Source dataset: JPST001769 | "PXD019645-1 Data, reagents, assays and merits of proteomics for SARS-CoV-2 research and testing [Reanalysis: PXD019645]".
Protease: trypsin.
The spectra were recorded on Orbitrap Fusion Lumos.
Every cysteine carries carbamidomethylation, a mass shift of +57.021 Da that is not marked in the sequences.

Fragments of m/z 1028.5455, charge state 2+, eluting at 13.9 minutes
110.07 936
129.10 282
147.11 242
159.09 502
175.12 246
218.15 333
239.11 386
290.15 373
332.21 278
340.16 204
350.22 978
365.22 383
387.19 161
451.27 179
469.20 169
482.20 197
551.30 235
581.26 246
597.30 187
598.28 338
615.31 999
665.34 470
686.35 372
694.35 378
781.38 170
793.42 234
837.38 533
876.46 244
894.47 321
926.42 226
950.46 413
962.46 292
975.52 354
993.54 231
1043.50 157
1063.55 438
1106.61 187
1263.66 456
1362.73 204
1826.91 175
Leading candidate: LVHTNEVTVLLGDNWFAK
Assignment confidence: 99%
PTMs: none
Calculated monoisotopic mass: 2055.0789 Da
Precursor error: -1.2 ppm
Matched intensity: 70%
Cleavages seen: 13 of 17
Neutral mass: 2055.076 Da
Residues the ladder does not order: L1-H3, N5-E6, G12-D13
Peak identities: y1 (147.11) | y2 (218.15) | y3 (365.22) | y4 (551.30) | y5 (665.34) | y7 (837.38) | y8 (950.46) | y9 (1063.55) | y11 (1263.66) | y12 (1362.73) | b3 (350.22) | b4 (451.27) | b6 (694.35) | b7 (793.42) | b8 (894.47) | b9 (993.54) | b10 (1106.61) | y1-H2O (129.10) | y16-NH3 (1826.91) | b3-H2O (332.21) | b8-H2O (876.46) | b9-H2O (975.52) | int(HT) (239.11) | int(HTNE) (482.20) | imm. H (110.07) | imm. W (159.09)